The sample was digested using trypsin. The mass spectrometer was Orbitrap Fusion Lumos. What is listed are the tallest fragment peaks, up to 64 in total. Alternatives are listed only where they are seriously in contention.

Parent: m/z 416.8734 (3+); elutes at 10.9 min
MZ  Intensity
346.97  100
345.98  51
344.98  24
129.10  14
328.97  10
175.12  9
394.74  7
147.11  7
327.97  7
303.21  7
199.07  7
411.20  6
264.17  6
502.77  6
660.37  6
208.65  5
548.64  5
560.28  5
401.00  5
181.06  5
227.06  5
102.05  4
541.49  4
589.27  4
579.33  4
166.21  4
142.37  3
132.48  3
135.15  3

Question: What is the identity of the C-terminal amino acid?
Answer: That is arginine (R).

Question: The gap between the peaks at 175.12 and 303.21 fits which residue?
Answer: The gap is 128.09, which matches lysine (K), residue mass 128.09.

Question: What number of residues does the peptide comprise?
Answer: Residue count: 10.

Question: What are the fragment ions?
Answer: 175.12 y1 +R | 303.21 y2 +K | 208.65 y3++ +L | 660.37 y5 +DE | 394.74 y6++ +K | 502.77 y8++ +SE | 560.28 y9++ +D | 264.17 y4-H2O++ | 227.06 b2-H2O | 102.05 a1

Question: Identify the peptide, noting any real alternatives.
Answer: EDSEKDELKR, probability 0.99

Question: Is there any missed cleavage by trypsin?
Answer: Number missed: 2, directly after K5 and K9.

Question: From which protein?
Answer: Fatty acid metabolism regulator protein (fadR, Q9KQU8), residues 163 to 172.

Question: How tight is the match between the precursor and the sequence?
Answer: Error in ppm: -0.8 (calculated m/z 416.8737).

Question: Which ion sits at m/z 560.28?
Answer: At m/z 560.28: y9++, corresponding to the last 9 residues (DSEKDELKR), charge 2+.